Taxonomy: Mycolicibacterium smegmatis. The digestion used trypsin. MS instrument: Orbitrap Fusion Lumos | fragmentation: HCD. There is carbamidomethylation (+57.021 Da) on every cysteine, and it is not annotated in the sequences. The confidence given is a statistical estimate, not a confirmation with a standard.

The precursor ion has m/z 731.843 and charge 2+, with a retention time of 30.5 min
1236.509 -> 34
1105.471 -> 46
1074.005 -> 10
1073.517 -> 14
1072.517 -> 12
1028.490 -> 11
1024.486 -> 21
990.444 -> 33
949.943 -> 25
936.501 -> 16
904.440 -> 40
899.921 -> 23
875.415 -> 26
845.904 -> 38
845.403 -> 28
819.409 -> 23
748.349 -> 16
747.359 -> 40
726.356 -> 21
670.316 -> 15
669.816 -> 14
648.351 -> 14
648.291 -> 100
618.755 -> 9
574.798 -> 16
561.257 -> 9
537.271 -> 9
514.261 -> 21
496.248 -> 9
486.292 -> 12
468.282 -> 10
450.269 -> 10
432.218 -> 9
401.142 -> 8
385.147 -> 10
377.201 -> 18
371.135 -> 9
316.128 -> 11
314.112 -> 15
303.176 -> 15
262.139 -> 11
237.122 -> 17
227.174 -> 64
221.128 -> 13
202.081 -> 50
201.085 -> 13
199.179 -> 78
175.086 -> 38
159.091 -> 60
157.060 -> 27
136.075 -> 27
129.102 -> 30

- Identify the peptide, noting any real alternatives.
  LLMDDQVSEEQR, almost certain

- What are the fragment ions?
  199.179 a(2), 227.174 b(2), 303.176 y(2), 432.218 y(3), 561.257 y(4), 618.755 y(10)^2+, 648.291 y(5), 747.359 y(6), 875.415 y(7), 990.444 y(8), 1105.471 y(9), 1236.509 y(10)

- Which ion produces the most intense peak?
  The ion at m/z 648.291 is y(5), corresponding to the last 5 residues (SEEQR), charge 1+.

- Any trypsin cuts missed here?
  The peptide contains none.

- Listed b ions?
  b2.